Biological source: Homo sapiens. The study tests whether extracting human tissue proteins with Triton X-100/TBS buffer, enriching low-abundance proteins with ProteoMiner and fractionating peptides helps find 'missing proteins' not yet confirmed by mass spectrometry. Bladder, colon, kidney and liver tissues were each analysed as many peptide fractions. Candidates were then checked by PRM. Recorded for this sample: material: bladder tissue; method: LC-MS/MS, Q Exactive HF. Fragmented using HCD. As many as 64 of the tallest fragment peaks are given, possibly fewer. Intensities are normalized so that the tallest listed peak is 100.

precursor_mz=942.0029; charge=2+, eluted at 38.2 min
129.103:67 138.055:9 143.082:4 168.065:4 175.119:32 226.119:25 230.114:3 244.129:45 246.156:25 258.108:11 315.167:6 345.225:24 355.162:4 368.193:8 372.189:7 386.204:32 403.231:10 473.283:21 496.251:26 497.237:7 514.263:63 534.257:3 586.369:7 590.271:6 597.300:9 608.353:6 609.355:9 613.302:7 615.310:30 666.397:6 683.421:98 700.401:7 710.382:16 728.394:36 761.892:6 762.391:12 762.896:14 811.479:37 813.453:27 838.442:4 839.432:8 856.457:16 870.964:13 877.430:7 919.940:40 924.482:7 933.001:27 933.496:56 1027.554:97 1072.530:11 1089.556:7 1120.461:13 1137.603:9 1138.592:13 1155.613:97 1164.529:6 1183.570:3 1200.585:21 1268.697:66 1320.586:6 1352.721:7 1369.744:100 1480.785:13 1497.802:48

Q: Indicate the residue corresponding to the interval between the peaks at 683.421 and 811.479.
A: The step is 128.058; glutamine (Q) has residue mass 128.059 and matches it.

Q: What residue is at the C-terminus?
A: R = arginine.

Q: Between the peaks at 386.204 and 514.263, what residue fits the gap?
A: The spacing of 128.059 matches glutamine (Q), whose residue mass is 128.059.

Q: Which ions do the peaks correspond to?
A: 175.119: y1, 246.156: y2, 345.225: y3, 473.283: y4, 586.369: y5, 683.421: y6, 811.479: y7, 1027.554: y9, 1155.613: y10, 1268.697: y11, 1369.744: y12, 1497.802: y13, 813.453: y14^2, 870.964: y15^2, 143.082: b2, 258.108: b3, 386.204: b4, 514.263: b5, 615.310: b6, 728.394: b7, 856.457: b8, 1072.530: b10, 1200.585: b11, 666.397: y6-NH3, 1137.603: y10-H2O, 1138.592: y10-NH3, 1352.721: y12-NH3, 1480.785: y13-NH3, 368.193: b4-H2O, 496.251: b5-H2O, 497.237: b5-NH3, 597.300: b6-H2O, 710.382: b7-H2O, 838.442: b8-H2O, 839.432: b8-NH3, 1183.570: b11-NH3, 230.114: a3, 700.401: a7, 933.001: precursor-H2O^2, 933.496: precursor-NH3^2, 226.119: internal QP, 244.129: internal DK, 315.167: internal ADK, 355.162: internal EQP, 372.189: internal DKQ

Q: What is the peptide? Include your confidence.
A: AADKQTLQSEQPLQVAR, 0.99

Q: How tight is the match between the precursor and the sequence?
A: Theoretical m/z = 942.0027, thus error = +0.2 ppm.

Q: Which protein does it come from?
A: 26S proteasome regulatory subunit 7 (PSMC2, P35998), residues 81 to 97.